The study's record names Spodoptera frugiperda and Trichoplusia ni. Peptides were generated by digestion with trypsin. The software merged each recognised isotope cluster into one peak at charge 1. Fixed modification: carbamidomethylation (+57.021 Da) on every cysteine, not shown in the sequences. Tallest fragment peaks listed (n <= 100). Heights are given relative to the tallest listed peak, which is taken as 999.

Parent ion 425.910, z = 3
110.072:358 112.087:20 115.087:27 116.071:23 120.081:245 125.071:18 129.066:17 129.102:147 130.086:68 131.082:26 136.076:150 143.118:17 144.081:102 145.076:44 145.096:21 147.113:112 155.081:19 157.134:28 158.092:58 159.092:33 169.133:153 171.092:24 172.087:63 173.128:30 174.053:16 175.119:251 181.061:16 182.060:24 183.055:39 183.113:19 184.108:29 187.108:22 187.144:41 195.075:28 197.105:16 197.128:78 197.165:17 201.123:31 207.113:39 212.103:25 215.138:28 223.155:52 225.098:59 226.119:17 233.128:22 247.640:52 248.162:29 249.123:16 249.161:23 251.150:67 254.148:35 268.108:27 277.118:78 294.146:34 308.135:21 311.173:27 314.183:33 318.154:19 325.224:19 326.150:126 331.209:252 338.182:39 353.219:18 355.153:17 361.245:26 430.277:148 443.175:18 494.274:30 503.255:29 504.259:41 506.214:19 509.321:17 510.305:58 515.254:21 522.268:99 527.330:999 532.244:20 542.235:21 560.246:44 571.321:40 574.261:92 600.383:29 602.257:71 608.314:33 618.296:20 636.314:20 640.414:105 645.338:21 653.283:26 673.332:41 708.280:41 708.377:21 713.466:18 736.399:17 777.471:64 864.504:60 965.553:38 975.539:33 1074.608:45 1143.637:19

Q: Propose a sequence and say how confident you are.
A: NPVTSHLPVGVR
Conf.: 99%

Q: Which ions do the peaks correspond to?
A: 175.119 y1+, 331.209 y3+, 430.277 y4+, 527.330 y5+, 640.414 y6+, 777.471 y7+, 864.504 y8+, 965.553 y9+, 212.103 b2+, 311.173 b3+, 636.314 b6+, 158.092 y1-NH3+, 314.183 y3-NH3+, 510.305 y5-NH3+, 195.075 b2-NH3+, 294.146 b3-NH3+, 618.296 b6-H2O+, 184.108 a2+, 608.314 a6+, 169.133 internal PV-CO, 173.128 internal VT-CO, 183.113 internal VT-H2O, 197.105 internal SH-CO, 197.128 internal PV, 201.123 internal VT, 223.155 internal HL-CO, 225.098 internal SH, 251.150 internal HL, 254.148 internal PVG, 338.182 internal SHL, 353.219 internal PVGV, 522.268 internal PVTSH, 110.072 Imm-H, 112.087 Imm-R-NH3

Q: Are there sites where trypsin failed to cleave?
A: It has none.

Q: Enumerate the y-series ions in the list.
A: y1, y3, y4, y5, y6, y7, y8 and y9.

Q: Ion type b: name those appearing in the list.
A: b2, b3 and b6.